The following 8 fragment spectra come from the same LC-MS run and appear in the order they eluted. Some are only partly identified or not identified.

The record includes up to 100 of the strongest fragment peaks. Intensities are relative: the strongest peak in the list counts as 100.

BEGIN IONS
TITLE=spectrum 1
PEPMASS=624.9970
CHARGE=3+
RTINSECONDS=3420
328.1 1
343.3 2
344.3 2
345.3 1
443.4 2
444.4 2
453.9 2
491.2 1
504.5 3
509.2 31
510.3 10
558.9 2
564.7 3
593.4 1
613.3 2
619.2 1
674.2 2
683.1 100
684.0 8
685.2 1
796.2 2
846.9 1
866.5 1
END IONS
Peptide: (+229.16)-ASSTC(+57.02)GLTK(+229.16)PETY (0.85)
Peak annotations: b8++ = 504.5, y4 = 509.2, y4 M+1 = 510.3, b9++ = 683.1

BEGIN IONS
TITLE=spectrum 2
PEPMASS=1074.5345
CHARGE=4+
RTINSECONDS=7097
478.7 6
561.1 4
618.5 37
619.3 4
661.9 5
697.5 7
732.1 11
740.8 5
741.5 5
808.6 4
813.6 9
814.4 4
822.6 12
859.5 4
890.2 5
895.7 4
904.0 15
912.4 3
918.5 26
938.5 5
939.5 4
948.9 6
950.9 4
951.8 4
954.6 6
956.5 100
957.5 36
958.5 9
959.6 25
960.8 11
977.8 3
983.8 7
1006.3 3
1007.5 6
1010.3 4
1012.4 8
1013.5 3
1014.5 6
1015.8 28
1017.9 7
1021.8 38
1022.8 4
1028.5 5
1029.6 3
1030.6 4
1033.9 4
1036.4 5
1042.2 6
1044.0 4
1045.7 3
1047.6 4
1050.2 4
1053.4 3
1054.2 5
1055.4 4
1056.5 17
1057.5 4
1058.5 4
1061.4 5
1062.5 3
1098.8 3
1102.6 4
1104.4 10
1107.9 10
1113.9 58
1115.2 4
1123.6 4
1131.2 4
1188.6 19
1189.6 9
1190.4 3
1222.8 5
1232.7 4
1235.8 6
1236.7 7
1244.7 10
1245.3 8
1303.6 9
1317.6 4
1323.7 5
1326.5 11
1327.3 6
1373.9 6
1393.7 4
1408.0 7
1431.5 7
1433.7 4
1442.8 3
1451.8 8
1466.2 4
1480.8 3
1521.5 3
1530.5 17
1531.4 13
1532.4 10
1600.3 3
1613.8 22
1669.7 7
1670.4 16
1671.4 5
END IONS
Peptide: (+229.16)-SREYQLNDSASYYLN(+0.98)DLDRISQSNYIPTQQDVLR (0.65) / (+229.16)-SREYQLNDSASYYLNDLDRISQSNYIPTQQDVLR isolated at M+1 (0.25)
Peak annotations, assuming the first: b8++ = 618.5, b12-H2O++ = 813.6, b12++ = 822.6, y7 = 859.5, b13++ = 904.0, y8-H2O = 938.5, y8 = 956.5, y8 M+1 = 957.5, y16++ = 959.6, b24+++ = 1021.8, b7-H2O = 1102.6, b26+++ = 1113.9, y19++ = 1131.2, y20++ = 1188.6, y10 = 1232.7, b8 = 1235.8, y21++ = 1245.3, b31+++ = 1303.6, y22++ = 1326.5, b10 = 1393.7, y12 = 1433.7, y24++ = 1451.8, b11 = 1480.8, y26++ = 1530.5, b25++ = 1613.8, b26++ = 1670.4

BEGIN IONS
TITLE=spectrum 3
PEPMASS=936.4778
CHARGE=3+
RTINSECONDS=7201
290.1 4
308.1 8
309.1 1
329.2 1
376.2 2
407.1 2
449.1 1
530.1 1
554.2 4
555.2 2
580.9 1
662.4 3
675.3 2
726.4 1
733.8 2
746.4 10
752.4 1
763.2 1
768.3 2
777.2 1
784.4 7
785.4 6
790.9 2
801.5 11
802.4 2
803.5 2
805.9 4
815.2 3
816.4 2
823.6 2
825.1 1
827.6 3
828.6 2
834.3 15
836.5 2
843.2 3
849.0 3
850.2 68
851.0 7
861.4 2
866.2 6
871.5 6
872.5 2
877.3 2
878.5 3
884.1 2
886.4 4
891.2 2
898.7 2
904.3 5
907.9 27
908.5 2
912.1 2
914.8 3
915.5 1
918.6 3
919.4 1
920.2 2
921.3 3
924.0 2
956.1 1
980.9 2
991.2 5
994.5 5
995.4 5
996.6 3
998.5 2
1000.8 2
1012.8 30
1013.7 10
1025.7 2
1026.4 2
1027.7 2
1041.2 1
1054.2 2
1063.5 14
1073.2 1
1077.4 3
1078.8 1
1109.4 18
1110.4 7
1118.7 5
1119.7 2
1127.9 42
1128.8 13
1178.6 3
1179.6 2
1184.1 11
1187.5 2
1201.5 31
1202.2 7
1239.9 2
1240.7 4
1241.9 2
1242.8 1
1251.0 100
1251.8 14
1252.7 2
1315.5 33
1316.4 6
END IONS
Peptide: (+229.16)-VIQQESYTYK(+229.16)DPITEFVEC(+57.02) (0.99)
Peak annotations: y2-H2O = 290.1, y2 = 308.1, y3 = 407.1, y4 = 554.2, y4 M+1 = 555.2, y6 = 784.4, b5 = 827.6, b10++ = 850.2, y12++ = 866.2, b11++ = 907.9, y14++ = 991.2, y8 = 994.5, b13++ = 1012.8, b14++ = 1063.5, y9 = 1109.4, y9 M+1 = 1110.4, b15++ = 1127.9, b8 = 1178.6, b8 M+1 = 1179.6, b16++ = 1201.5, b17++ = 1251.0, b18++ = 1315.5

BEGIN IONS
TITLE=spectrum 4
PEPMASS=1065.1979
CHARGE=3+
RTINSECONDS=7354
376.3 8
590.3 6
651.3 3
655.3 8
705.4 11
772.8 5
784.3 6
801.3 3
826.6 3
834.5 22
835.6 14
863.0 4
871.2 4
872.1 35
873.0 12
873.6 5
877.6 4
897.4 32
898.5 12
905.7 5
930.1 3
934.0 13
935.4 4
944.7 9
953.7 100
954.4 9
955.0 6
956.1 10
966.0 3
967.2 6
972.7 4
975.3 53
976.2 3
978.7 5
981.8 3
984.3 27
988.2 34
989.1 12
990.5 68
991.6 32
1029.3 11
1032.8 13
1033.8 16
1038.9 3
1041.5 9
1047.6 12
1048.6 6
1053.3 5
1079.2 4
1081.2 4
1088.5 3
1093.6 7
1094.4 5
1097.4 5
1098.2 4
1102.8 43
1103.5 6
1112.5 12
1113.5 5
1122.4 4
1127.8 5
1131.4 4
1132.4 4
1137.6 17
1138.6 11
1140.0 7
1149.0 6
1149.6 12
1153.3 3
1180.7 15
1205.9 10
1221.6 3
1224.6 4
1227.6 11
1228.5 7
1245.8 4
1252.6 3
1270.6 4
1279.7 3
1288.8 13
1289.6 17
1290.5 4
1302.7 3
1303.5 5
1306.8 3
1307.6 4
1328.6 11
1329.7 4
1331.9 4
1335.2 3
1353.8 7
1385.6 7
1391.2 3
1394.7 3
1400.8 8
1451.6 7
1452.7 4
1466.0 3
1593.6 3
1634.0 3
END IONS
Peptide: (+229.16)-YFDEISQDTGK(+229.16)YC(+47.98)FGVEDTLK(+229.16) (0.90)
Peak annotations: y1 = 376.3, y3 = 590.3, b3 = 655.3, y4 = 705.4, b4 = 784.3, y5 = 834.5, y5 M+1 = 835.6, b11++ = 872.1, b5 = 897.4, b5 M+1 = 898.5, y12++ = 934.0, b12-H2O++ = 944.7, b12++ = 953.7, y7 = 990.5, y7 M+1 = 991.6, b13++ = 1029.3, y14++ = 1041.5, b14++ = 1102.8, b7 = 1112.5, b7 M+1 = 1113.5, y8 = 1137.6, y8 M+1 = 1138.6, y16++ = 1149.0, b16++ = 1180.7, y17++ = 1205.9, b8 = 1227.6, b8 M+1 = 1228.5, y9 = 1288.8, b18++ = 1302.7, b9 = 1328.6, b9 M+1 = 1329.7, b10 = 1385.6, b20-H2O++ = 1400.8, y10 = 1451.6, y10 M+1 = 1452.7

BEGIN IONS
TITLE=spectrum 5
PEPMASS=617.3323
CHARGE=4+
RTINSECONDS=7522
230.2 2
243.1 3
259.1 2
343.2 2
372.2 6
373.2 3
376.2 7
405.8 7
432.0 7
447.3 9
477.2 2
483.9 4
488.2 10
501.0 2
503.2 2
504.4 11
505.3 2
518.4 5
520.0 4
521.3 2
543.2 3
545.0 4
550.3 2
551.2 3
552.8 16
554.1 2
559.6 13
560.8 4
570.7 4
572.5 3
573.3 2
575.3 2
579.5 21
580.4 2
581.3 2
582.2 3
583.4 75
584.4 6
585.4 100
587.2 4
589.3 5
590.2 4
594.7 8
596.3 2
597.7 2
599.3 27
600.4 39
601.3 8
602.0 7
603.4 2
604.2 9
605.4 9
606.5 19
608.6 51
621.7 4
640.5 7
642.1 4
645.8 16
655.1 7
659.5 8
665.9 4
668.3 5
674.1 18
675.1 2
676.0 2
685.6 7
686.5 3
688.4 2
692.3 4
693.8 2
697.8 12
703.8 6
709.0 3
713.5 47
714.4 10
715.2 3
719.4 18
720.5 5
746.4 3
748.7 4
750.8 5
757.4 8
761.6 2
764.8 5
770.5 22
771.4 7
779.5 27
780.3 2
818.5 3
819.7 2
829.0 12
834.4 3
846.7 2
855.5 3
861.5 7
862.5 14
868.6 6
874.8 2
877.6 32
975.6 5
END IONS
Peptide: no peptide assigned

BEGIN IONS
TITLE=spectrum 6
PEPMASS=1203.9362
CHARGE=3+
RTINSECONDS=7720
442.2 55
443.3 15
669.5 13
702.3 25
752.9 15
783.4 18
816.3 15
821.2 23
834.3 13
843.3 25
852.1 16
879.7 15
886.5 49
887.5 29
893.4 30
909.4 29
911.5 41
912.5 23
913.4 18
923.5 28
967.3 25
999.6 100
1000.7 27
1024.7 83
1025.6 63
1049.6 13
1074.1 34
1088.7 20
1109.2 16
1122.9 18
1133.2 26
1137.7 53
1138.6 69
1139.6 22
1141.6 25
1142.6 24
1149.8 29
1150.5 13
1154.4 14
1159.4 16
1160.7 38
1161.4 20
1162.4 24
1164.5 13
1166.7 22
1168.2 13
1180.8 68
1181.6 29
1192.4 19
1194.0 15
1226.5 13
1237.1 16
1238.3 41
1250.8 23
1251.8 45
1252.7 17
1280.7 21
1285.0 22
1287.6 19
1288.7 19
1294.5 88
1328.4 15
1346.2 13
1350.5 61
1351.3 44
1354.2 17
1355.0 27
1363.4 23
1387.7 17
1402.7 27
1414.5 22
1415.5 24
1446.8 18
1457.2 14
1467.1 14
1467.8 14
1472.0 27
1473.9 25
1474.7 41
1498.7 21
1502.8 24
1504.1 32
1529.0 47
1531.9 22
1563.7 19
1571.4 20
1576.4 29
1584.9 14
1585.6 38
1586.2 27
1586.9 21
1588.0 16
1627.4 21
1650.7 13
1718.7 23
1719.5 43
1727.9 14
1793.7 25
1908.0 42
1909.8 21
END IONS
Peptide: (+229.16)-ETGANLAIC(+57.02)QWGFDDEAN(+0.98)HLLLQNNLPAVR (0.95)
Peak annotations: y4 = 442.2, y4 M+1 = 443.3, y6 = 669.5, b5 = 702.3, y7 = 783.4, y15++ = 852.1, b7 = 886.5, b7 M+1 = 887.5, y8-H2O = 893.4, y8 = 911.5, y8 M+1 = 912.5, y17++ = 967.3, b8 = 999.6, b8 M+1 = 1000.7, y9 = 1024.7, y9 M+1 = 1025.6, y10 = 1137.7, b9-H2O = 1141.6, b9 = 1159.4, y20++ = 1162.4, b19++ = 1180.8, y21++ = 1226.5, b20++ = 1237.1, y11 = 1250.8, b10 = 1287.6, b10 M+1 = 1288.7, b22++ = 1350.5, y12 = 1387.7, b23++ = 1414.5, b11 = 1473.9, y13 = 1502.8, b26++ = 1584.9, b29++ = 1718.7, b15 = 1908.0

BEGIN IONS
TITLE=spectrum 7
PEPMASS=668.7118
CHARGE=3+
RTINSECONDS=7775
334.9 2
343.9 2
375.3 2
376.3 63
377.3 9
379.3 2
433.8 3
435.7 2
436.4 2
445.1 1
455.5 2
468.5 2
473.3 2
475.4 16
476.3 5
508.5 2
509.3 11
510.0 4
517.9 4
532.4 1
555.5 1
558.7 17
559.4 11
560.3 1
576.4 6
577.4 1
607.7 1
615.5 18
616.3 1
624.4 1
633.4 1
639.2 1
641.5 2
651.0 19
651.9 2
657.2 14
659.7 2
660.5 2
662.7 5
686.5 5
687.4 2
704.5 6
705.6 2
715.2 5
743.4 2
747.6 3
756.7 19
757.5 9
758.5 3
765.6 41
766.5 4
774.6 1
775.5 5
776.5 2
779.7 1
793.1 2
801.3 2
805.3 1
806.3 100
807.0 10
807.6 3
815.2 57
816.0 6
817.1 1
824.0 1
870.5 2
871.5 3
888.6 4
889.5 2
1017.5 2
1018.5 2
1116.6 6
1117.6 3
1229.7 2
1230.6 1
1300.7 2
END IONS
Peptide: (+229.16)-SLHDALC(+47.98)VLAQTVK(+229.16) (0.90)
Peak annotations: y1 = 376.3, b6++ = 433.8, y2 = 475.4, y2 M+1 = 476.3, b7++ = 509.3, b8++ = 558.7, y3 = 576.4, y3 M+1 = 577.4, b9++ = 615.5, b10++ = 651.0, y4-H2O = 686.5, y4 = 704.5, y4 M+1 = 705.6, b12-H2O++ = 756.7, b12++ = 765.6, y5 = 775.5, y5 M+1 = 776.5, b13++ = 815.2, y6-H2O = 870.5, y6 = 888.6, y6 M+1 = 889.5, b7 = 1017.5, b8 = 1116.6, b8 M+1 = 1117.6, b9 = 1229.7, b9 M+1 = 1230.6, b10 = 1300.7

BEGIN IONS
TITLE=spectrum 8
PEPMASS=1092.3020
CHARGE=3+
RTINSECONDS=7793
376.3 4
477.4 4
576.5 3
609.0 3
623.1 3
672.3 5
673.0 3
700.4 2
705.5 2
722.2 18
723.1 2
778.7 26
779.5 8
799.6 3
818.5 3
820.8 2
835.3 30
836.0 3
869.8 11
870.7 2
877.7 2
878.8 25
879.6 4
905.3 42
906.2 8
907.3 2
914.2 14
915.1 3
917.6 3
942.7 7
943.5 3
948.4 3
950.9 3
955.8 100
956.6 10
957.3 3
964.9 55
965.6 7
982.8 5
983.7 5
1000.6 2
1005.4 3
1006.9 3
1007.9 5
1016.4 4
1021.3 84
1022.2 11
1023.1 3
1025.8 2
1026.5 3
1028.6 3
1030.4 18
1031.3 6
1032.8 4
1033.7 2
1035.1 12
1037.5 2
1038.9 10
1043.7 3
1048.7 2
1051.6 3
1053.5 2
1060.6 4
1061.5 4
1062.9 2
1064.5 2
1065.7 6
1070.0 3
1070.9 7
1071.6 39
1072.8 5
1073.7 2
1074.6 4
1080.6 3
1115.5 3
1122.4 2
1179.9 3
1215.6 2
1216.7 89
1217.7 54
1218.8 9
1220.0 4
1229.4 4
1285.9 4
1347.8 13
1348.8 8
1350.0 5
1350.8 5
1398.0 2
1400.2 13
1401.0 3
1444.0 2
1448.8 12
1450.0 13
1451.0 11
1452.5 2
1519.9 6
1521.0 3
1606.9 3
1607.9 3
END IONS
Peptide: (+229.16)-K(+229.16)LNSNTQVVLLSATMPSDVLEVTK(+229.16) (0.99)
Peak annotations: y1 = 376.3, y2 = 477.4, y3 = 576.5, y4 = 705.5, b9++ = 722.2, b10++ = 778.7, y5 = 818.5, b11++ = 835.3, b12-H2O++ = 869.8, b12++ = 878.8, b13-H2O++ = 905.3, b13++ = 914.2, y6 = 917.6, b14-H2O++ = 955.8, b14++ = 964.9, b15-H2O++ = 1021.3, b15++ = 1030.4, y7 = 1032.8, y7 M+1 = 1033.7, b18++ = 1179.9, y9 = 1216.7, y9 M+1 = 1217.7, b19++ = 1229.4, b20++ = 1285.9, y10 = 1347.8, y10 M+1 = 1348.8, b22++ = 1400.2, y11 = 1448.8, y12 = 1519.9, y12 M+1 = 1521.0, y13 = 1606.9, y13 M+1 = 1607.9

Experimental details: The sample originates from Homo sapiens. The sample: fraction: 2. The protease here was trypsin. Spectra from Orbitrap Fusion Lumos, fragmentation method CID. MS2 resolution: low (0.5 m/z tolerance).